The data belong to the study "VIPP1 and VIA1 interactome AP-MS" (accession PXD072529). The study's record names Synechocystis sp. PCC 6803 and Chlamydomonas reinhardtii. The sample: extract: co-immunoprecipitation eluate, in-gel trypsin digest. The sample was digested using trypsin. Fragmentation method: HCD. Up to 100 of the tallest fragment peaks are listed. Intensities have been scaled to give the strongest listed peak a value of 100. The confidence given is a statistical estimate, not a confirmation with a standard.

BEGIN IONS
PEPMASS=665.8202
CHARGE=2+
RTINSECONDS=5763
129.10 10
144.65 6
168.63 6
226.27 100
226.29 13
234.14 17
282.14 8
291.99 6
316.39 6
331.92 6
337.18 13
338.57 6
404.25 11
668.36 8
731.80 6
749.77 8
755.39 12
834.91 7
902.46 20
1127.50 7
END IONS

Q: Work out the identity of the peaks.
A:
129.10  y1-H2O
234.14  y2
282.14  b3
404.25  y4
668.36  y6
755.39  y7
902.46  y8

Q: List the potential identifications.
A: (pyro)-QIGM(ox)FSYTGLSK
Confidence: 99%

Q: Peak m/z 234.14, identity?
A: The signal at m/z 234.14 corresponds to y2, namely the last 2 residues (SK), charge 1+.

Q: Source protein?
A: Aspartate aminotransferase (CHLRE_09g387726v5, A8J129, Chlamydomonas reinhardtii), residues 375 to 386.

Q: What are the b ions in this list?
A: b3.

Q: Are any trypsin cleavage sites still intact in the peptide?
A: None were missed.